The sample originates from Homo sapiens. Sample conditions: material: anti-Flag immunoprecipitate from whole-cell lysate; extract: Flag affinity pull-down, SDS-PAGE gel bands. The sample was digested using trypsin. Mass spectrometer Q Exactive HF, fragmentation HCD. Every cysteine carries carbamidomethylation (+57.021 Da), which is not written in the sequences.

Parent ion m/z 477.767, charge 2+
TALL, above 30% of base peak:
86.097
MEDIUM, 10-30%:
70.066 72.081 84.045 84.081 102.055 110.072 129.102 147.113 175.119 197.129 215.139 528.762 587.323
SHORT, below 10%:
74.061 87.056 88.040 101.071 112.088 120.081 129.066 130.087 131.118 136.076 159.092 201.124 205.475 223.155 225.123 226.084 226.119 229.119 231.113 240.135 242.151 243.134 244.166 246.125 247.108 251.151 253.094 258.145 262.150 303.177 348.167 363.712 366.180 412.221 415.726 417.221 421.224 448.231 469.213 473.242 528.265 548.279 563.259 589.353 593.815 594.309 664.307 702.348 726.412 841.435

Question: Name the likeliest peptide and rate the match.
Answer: {"IDHLSIEK": "almost certain"}

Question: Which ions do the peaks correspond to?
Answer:
- 84.045: imm. E-H2O
- 84.081: imm. K-NH3
- 86.097: imm. L/I
- 88.040: imm. D
- 102.055: imm. E
- 110.072: imm. H
- 129.102: y1-H2O
- 130.087: y1-NH3
- 147.113: y1
- 201.124: a2
- 229.119: b2
- 240.135: b4 2+
- 258.145: y2-H2O
- 348.167: b3-H2O
- 363.712: y6 2+
- 366.180: b3
- 412.221: y7-H2O 2+
- 421.224: y7 2+
- 548.279: b5-H2O
- 589.353: y5
- 726.412: y6
- 841.435: y7

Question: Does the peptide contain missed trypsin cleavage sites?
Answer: No, none.

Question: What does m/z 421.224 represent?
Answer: Identity of m/z 421.224: y7 2+ - the last 7 residues (DHLSIEK), charge 2+.

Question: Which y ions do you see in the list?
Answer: y1, y5, y6 and y7.

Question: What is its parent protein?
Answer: Mediator of RNA polymerase II transcription subunit 14 (MED14, O60244), residues 392 to 399.